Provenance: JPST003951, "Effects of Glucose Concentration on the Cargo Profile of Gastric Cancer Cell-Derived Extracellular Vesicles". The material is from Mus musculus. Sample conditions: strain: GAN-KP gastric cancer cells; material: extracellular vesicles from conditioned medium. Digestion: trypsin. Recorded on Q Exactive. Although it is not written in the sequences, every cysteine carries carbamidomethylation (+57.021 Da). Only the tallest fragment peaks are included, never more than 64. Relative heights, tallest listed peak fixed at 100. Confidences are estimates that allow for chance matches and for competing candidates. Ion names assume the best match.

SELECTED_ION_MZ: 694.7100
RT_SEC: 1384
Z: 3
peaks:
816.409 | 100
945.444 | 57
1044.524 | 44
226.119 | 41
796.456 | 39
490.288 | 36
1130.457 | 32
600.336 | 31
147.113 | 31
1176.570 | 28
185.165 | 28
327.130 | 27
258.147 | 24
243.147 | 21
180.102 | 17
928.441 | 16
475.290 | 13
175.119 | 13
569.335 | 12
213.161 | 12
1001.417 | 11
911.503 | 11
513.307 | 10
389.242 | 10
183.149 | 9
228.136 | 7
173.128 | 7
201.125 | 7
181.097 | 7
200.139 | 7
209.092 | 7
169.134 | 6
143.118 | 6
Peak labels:
- y7, 816.41
- y8, 945.44
- y9, 1044.52
- b8, 796.46
- y4, 490.29
- b6, 600.34
- y1, 147.11
- int(PND), 327.13
- y2-H2O, 258.15
- int(NK), 243.15
- b11++, 569.34
- b5, 513.31
- y3, 389.24
Plausible peptides:
* VGIKDSPVNKVEPNDTLEK: confident
Calculated monoisotopic mass: 2081.1004 Da | Cleavages seen: 9 of 18 | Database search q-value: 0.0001 | Organism: Mus musculus | Measured neutral mass: 2081.108 Da